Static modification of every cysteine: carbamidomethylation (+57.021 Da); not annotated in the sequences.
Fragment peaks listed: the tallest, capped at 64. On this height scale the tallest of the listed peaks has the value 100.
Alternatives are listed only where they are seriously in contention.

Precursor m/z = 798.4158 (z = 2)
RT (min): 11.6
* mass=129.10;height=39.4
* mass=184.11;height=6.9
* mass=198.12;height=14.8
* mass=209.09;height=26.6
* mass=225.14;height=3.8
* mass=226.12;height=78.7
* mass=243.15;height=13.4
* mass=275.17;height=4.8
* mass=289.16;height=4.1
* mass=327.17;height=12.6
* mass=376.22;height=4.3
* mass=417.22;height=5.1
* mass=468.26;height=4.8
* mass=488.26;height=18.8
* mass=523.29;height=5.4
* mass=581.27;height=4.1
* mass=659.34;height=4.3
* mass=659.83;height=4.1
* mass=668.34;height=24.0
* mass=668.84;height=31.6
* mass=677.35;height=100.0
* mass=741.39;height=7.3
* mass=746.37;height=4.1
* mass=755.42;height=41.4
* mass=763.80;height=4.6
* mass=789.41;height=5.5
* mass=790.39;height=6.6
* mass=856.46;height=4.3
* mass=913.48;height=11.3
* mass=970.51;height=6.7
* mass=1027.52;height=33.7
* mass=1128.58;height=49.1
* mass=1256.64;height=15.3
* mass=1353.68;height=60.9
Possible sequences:
* NKPQTGGGTPAVAGAGGR | 99%
Molecular formula: C65H110N24O23
Calculated monoisotopic mass: 1594.8176 Da
Precursor error: -0.3 ppm
Backbone bonds with an ion: 12 of 17
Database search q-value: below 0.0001
From protein: Membrane protein insertase YidC (yidC, Q1CVG1)
Position in protein: 584-601
Measured neutral mass: 1594.817 Da
Residues the ladder does not order: P10-V12, G14-A15, G16-R18
Peak identities:
ion	m/z
b2-H2O	225.14
b2-NH3	226.12
b2	243.15
y3	289.16
PQT internal	327.17
y5	417.22
b4	468.26
y6	488.26
y16-H2O++	668.34
y16-NH3++	668.84
y16++	677.35
y17++	741.39
y9	755.42
prec-H2O++	789.41
y10	856.46
y11	913.48
y12	970.51
y13	1027.52
y14	1128.58
y15	1256.64
y16	1353.68

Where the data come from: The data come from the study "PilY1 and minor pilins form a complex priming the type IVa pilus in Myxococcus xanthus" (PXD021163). Sample source (organism): Myxococcus xanthus DK 1622. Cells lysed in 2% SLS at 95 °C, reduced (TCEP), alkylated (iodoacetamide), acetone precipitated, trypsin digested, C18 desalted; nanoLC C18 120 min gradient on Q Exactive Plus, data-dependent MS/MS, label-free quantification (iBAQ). The sample: strain: DK1622 derivative. Digest: trypsin.